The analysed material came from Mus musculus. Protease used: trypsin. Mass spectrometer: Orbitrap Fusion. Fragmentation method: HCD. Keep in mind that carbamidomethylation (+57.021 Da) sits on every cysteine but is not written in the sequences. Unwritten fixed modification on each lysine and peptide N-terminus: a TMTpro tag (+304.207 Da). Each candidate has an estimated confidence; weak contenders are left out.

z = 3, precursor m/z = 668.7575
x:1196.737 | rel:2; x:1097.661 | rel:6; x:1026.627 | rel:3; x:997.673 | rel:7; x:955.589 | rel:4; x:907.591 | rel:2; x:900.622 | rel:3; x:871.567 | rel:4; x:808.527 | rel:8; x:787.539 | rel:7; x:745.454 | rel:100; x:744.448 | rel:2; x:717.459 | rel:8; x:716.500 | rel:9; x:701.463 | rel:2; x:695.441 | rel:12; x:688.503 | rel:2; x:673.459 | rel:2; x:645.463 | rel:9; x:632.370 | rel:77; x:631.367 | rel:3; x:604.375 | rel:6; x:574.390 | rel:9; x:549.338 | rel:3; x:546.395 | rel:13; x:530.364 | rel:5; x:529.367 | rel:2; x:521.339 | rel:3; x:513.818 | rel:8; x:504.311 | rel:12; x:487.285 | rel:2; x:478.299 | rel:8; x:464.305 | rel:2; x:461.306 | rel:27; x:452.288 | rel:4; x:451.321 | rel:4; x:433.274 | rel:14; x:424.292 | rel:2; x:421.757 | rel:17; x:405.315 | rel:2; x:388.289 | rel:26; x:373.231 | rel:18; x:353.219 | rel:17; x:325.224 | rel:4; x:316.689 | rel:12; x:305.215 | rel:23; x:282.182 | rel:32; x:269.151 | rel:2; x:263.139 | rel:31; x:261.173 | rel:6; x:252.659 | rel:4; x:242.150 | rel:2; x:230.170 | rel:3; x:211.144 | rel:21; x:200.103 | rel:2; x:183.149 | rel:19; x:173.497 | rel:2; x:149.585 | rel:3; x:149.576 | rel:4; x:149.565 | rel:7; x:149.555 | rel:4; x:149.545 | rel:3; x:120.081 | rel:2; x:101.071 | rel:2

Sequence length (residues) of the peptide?
The peptide is 13 residues long.

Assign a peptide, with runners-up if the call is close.
QAQIPLAAVIKPF
Match confidence: firm

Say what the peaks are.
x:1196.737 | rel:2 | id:b9+; x:1097.661 | rel:6 | id:b8+; x:1026.627 | rel:3 | id:b7+; x:997.673 | rel:7 | id:none; x:955.589 | rel:4 | id:b6+; x:907.591 | rel:2 | id:y5+; x:900.622 | rel:3 | id:none; x:871.567 | rel:4 | id:b11++; x:808.527 | rel:8 | id:y4+; x:787.539 | rel:7 | id:none; x:745.454 | rel:100 | id:b4+; x:744.448 | rel:2 | id:none; x:717.459 | rel:8 | id:a4+; x:716.500 | rel:9 | id:int AVIK; x:701.463 | rel:2 | id:none; x:695.441 | rel:12 | id:y3+; x:688.503 | rel:2 | id:none; x:673.459 | rel:2 | id:none; x:645.463 | rel:9 | id:int VIK; x:632.370 | rel:77 | id:b3+; x:631.367 | rel:3 | id:none; x:604.375 | rel:6 | id:a3+; x:574.390 | rel:9 | id:none; x:549.338 | rel:3 | id:none; x:546.395 | rel:13 | id:int IK; x:530.364 | rel:5 | id:int KP; x:529.367 | rel:2 | id:none; x:521.339 | rel:3 | id:none; x:513.818 | rel:8 | id:none; x:504.311 | rel:12 | id:b2+; x:487.285 | rel:2 | id:b2-NH3+; x:478.299 | rel:8 | id:none; x:464.305 | rel:2 | id:none; x:461.306 | rel:27 | id:none; x:452.288 | rel:4 | id:int QIPL; x:451.321 | rel:4 | id:none; x:433.274 | rel:14 | id:b1+; x:424.292 | rel:2 | id:none; x:421.757 | rel:17 | id:none; x:405.315 | rel:2 | id:none; x:388.289 | rel:26 | id:none; x:373.231 | rel:18 | id:none; x:353.219 | rel:17 | id:int PLAA; x:325.224 | rel:4 | id:none; x:316.689 | rel:12 | id:none; x:305.215 | rel:23 | id:whole tag; x:282.182 | rel:32 | id:int PLA; x:269.151 | rel:2 | id:none; x:263.139 | rel:31 | id:y2+; x:261.173 | rel:6 | id:none; x:252.659 | rel:4 | id:none; x:242.150 | rel:2 | id:int QI; x:230.170 | rel:3 | id:none; x:211.144 | rel:21 | id:int IP; x:200.103 | rel:2 | id:int AQ; x:183.149 | rel:19 | id:int IP-CO; x:173.497 | rel:2 | id:none; x:149.585 | rel:3 | id:none; x:149.576 | rel:4 | id:none; x:149.565 | rel:7 | id:none; x:149.555 | rel:4 | id:none; x:149.545 | rel:3 | id:none; x:120.081 | rel:2 | id:F immonium; x:101.071 | rel:2 | id:Q immonium

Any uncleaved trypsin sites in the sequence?
Missed sites: 0.